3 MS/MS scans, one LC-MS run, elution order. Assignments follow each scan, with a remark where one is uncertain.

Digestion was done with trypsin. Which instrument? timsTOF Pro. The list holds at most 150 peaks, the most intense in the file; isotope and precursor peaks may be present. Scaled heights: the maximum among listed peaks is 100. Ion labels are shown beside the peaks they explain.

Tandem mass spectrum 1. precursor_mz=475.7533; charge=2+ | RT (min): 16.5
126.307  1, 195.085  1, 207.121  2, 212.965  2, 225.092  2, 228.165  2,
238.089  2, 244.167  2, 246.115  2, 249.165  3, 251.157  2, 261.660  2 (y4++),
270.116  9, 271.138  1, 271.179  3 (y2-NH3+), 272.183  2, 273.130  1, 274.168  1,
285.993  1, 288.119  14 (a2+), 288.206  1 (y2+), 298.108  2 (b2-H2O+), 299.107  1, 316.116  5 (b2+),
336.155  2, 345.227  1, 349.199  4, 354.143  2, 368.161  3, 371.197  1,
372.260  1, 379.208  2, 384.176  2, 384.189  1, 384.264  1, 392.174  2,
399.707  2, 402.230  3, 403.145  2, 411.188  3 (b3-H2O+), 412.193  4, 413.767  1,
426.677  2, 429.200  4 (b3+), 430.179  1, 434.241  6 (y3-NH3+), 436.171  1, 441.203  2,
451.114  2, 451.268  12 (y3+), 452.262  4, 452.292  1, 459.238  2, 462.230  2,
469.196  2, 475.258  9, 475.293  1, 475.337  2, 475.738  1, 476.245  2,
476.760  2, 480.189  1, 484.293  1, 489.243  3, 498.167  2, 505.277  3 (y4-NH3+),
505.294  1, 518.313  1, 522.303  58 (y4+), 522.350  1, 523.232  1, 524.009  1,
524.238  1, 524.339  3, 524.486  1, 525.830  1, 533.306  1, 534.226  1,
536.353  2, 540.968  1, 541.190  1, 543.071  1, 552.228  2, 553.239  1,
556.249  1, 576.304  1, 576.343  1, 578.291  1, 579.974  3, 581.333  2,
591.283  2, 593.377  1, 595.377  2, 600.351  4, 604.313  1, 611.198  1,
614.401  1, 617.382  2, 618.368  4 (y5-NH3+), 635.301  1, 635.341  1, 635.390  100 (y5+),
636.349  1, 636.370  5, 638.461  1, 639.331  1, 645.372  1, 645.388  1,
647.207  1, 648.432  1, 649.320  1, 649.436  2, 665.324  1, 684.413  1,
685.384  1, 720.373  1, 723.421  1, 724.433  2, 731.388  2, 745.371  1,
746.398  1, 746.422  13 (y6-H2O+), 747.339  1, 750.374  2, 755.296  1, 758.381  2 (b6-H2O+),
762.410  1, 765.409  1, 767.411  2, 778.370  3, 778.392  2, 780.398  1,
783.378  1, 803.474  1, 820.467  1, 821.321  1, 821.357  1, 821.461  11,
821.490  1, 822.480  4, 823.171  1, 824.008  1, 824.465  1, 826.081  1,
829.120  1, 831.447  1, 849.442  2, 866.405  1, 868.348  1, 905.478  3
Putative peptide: (cam)-EELAYLR, very low, 35%; EE(cam)LAYLR, very low, 15%

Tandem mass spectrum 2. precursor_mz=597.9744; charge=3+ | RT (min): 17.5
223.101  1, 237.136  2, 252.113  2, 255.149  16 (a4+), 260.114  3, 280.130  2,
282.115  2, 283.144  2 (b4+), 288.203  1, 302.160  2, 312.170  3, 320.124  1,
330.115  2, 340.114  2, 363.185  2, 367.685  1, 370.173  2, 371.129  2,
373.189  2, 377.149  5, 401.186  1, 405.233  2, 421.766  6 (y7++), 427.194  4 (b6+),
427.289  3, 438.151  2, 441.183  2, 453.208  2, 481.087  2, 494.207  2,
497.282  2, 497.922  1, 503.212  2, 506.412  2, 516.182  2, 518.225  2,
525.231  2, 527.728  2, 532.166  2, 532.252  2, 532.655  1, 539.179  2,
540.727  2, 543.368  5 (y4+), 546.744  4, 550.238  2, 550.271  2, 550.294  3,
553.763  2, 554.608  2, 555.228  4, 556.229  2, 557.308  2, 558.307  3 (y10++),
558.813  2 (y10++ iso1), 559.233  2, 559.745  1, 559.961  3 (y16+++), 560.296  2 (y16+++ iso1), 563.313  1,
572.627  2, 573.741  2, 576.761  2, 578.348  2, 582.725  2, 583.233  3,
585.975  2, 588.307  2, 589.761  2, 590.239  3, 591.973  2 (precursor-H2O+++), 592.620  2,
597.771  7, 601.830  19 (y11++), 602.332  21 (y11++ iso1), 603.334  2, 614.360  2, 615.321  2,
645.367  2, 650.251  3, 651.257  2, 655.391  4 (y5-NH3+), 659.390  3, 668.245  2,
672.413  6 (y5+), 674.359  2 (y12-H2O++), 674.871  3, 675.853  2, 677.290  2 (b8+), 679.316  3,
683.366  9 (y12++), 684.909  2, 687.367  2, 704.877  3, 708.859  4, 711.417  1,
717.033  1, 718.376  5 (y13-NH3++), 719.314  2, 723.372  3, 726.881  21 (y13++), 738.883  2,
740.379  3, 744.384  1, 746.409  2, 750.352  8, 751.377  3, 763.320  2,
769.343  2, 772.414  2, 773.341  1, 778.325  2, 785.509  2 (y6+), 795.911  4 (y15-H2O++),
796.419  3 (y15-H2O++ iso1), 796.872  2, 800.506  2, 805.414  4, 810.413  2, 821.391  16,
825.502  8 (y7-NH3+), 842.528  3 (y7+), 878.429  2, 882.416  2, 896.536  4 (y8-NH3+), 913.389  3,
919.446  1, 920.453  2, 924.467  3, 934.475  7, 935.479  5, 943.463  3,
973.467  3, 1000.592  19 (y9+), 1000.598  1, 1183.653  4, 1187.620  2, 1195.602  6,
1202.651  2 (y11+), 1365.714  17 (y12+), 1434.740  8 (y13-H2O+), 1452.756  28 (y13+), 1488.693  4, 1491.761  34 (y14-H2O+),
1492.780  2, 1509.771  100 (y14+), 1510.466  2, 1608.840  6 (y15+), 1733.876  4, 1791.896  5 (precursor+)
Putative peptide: GGS(-h2o)VGSYSDSAGIEVIRR, moderate, 75%; GGSVGS(-h2o)YSDSAGIEVIRR, very low, 5%

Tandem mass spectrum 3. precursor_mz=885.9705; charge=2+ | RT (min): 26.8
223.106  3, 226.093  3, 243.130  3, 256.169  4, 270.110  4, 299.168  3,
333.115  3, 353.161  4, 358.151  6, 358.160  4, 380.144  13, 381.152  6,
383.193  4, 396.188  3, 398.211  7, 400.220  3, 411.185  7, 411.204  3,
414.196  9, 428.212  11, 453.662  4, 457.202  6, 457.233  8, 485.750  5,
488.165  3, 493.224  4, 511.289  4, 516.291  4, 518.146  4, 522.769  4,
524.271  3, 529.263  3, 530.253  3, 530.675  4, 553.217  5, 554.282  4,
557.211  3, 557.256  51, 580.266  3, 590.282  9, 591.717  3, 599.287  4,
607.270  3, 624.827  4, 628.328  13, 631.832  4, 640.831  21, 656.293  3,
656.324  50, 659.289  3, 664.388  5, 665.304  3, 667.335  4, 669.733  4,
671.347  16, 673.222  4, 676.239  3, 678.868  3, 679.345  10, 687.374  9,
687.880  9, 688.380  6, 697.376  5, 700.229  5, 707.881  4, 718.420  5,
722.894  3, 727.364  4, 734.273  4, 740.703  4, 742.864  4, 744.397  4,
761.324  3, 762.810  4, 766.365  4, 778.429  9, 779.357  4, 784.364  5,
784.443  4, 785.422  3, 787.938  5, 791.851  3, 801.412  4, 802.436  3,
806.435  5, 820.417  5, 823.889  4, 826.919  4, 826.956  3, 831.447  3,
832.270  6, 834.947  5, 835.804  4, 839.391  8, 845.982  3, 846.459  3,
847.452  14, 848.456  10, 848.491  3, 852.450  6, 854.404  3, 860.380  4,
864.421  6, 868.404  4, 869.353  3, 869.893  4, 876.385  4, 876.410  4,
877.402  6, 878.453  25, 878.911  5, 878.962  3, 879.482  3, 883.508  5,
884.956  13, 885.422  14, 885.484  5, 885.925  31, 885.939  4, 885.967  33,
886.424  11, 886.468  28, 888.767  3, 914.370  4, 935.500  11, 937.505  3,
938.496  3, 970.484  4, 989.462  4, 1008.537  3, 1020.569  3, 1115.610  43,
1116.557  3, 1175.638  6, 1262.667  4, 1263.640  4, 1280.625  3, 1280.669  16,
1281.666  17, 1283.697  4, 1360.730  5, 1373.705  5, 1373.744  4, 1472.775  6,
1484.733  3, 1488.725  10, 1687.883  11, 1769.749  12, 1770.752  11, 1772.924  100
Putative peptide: not identified